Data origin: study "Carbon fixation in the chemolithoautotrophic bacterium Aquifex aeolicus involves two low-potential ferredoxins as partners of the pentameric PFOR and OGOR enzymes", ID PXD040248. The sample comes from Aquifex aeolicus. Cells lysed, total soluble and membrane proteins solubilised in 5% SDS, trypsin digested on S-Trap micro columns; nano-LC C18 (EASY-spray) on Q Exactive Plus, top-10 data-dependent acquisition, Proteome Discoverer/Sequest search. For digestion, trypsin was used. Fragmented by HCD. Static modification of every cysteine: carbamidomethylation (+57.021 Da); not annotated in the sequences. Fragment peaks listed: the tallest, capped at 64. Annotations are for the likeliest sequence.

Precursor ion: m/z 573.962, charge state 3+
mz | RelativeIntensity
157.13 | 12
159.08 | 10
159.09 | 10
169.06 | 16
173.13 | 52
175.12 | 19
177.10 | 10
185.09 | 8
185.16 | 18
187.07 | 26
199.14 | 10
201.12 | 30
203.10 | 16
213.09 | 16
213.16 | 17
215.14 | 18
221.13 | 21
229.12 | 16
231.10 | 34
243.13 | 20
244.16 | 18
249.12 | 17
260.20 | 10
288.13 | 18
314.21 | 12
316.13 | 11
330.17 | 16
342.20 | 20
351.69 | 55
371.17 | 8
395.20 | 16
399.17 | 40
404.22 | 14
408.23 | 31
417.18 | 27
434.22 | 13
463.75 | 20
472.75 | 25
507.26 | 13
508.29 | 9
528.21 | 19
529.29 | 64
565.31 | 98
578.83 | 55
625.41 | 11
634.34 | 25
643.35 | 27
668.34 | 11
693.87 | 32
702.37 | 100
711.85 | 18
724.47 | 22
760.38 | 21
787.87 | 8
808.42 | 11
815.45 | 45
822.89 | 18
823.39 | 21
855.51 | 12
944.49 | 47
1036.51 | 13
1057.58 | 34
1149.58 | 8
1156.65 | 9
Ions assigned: {"175.12": "y1", "1036.51": "y8", "1149.58": "y9", "668.34": "y10++", "711.85": "y11++", "760.38": "y12++", "507.26": "y12+++", "201.12": "b2", "173.13": "a2", "159.09": "imm W"}
Proposed sequence: SIPSWLELDKDNFR
Assignment confidence: 90%
Molecular formula: C78H118N20O24 | Monoisotopic mass: 1718.8628 Da | Backbone bonds with an ion: 6 of 13 | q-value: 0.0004 | Taxon: Aquifex aeolicus | Measured neutral mass: 1718.864 Da | Residues whose order the peaks leave open: S1-I2, E7-F13